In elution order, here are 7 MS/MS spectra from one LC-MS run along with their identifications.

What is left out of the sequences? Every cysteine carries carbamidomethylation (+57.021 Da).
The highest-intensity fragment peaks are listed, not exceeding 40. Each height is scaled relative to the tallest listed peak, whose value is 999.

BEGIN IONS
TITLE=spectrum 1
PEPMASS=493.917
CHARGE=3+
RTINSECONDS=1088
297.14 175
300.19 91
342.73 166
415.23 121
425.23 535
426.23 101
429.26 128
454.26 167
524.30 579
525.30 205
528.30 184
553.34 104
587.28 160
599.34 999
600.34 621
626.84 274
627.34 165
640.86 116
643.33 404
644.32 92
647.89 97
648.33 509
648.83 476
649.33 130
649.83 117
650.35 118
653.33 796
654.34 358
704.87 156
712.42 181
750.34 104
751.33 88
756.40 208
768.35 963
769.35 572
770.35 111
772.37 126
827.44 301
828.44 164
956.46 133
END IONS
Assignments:
ion	m/z
y2+	297.14
b6++	300.19
y3+	425.23
y3+ 13C	426.23
y4+	524.30
y4+ 13C	525.30
b10++	528.30
b6+	599.34
b12-H2O++	640.86
y11++	648.33
y5+	653.33
y5+ 13C	654.34
y12++	704.87
b7+	712.42
y6-H2O+	750.34
y6+	768.35
y6+ 13C	769.35
b8+	827.44
b8+ 13C	828.44
b9+	956.46
Proposed peptides:
1) ALKNGDLDEVKDY - near certain
Bond coverage: 8 of 12; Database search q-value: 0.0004

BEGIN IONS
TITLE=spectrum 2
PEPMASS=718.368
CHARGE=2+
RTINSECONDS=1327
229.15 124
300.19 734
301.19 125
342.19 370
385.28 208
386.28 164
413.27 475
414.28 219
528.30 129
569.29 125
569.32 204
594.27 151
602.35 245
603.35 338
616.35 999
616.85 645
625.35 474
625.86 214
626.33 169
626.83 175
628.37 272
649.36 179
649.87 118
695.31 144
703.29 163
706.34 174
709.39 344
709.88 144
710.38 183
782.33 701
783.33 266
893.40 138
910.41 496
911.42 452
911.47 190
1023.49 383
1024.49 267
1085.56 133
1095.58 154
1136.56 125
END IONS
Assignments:
ion	m/z
b3+	300.19
y2+	342.19
a4+	385.28
b4+	413.27
y9++	569.29
y4+	594.27
b11++	616.35
y5+	695.31
precursor-H2O++	709.39
y6+	782.33
y6+ 13C	783.33
y7-NH3+	893.40
y7+	910.41
y8+	1023.49
y8+ 13C	1024.49
y9+	1136.56
Proposed peptides:
1) AIDIIKSTHDHW - near certain
Bond coverage: 8 of 11; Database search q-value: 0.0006

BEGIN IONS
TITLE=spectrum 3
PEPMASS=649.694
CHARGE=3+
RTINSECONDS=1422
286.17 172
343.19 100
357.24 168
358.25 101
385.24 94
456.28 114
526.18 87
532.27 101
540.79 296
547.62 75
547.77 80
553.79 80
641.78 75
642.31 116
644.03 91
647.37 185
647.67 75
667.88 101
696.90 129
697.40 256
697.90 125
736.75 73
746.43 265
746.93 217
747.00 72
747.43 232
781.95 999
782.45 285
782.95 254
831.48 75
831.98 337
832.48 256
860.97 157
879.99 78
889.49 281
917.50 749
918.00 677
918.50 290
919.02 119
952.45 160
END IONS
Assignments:
ion	m/z
b3+	286.17
a4+	357.24
b4+	385.24
b5+	456.28
b13-H2O++	641.78
precursor-H2O+++	644.03
y6+	647.37
y12++	647.67
y13++	696.90
y14++	746.43
y15++	781.95
y16++	831.48
y17-H2O++	879.99
y18++	917.50
Proposed peptides:
1) LGDVAVVVHPGKKEMGTPL - very likely
Bond coverage: 7 of 18; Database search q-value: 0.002

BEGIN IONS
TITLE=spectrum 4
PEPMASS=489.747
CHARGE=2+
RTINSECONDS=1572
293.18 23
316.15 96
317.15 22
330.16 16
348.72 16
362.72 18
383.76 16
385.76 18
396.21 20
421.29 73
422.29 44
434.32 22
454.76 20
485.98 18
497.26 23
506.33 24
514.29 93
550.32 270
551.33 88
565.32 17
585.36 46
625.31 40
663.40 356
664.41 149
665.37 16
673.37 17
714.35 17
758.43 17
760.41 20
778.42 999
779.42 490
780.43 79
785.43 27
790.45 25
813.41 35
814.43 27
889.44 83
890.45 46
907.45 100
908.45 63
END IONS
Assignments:
ion	m/z
b3+	316.15
y3+	421.29
y4+	550.32
y4+ 13C	551.33
y5+	663.40
y5+ 13C	664.41
b6+	714.35
y6+	778.42
y6+ 13C	779.42
a7+	785.43
b7+	813.41
y7-H2O+	889.44
y7+	907.45
y7+ 13C	908.45
Proposed peptides:
1) AEDLERVF - near certain
Bond coverage: 7 of 7; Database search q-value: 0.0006

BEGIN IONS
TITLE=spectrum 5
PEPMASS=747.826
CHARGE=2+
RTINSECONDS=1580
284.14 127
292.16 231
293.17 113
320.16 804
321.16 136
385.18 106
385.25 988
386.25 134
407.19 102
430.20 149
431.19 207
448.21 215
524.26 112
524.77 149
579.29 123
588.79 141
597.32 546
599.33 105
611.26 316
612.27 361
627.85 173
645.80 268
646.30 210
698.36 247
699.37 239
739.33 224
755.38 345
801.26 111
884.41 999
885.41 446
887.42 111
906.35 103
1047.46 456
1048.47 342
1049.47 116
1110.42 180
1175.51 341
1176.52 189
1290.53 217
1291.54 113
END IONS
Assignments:
ion	m/z
y2+	320.16
b3+	385.25
b3+ 13C	386.25
y3-H2O+	430.20
y3-NH3+	431.19
y3+	448.21
b9++	524.26
b5-H2O+	579.29
b5+	597.32
y4+	611.26
b11++	645.80
b6+	698.36
b7+	755.38
b8+	884.41
b8+ 13C	885.41
b9+	1047.46
b9+ 13C	1048.47
y9+	1110.42
b10+	1175.51
b10+ 13C	1176.52
b11+	1290.53
b11+ 13C	1291.54
Proposed peptides:
1) DRIPDTGEYQDW - near certain
Bond coverage: 8 of 11; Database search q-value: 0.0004

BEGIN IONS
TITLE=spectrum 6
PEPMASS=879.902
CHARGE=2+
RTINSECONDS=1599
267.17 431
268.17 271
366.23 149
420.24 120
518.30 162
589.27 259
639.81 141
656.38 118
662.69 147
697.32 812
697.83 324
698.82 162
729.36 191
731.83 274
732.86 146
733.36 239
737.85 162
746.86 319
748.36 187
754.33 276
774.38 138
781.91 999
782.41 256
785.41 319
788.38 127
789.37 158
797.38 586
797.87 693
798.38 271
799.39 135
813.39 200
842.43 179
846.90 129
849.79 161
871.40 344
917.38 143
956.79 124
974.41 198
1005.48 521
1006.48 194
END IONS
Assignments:
ion	m/z
y2+	267.17
y3+	366.23
b12++	639.81
b6+	656.38
y6+	697.32
b14++	746.86
y7+	754.33
b7+	785.41
b15++	797.38
b8+	842.43
precursor-H2O++	871.40
y8+	917.38
y9+	974.41
b9+	1005.48
b9+ 13C	1006.48
Proposed peptides:
1) GLVKEEEGYGESDVTF - near certain
Bond coverage: 9 of 15; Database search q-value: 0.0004

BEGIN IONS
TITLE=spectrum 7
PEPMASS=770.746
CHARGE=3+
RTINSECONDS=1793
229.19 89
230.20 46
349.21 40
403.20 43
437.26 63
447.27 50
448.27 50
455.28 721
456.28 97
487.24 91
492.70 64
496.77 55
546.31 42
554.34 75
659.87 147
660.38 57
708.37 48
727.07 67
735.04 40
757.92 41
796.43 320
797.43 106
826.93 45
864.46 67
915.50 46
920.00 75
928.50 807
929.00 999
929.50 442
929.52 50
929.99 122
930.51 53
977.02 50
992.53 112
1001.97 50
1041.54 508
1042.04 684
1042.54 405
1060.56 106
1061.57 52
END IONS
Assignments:
ion	m/z
y2+	229.19
b6++	349.21
y4-H2O+	437.26
b8++	447.27
y4+	455.28
y4+ 13C	456.28
b4+	487.24
b9++	496.77
y5+	554.34
y13++	659.87
b7+	796.43
b7+ 13C	797.43
b18++	928.50
b19++	977.02
b9+	992.53
b20++	1042.04
Proposed peptides:
1) KDQDPLVPVPAKDQGPAVPEPL - very likely
Bond coverage: 9 of 21; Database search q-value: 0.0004

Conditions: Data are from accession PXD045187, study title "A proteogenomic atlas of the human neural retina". Sample origin: Homo sapiens. Conditions of this sample: material: neural retina; clinical group: healthy (no visual impairment). Proteins were proteolysed with chymotrypsin. MS used: timsTOF Pro 2. MS2 resolution: low (0.5 m/z tolerance).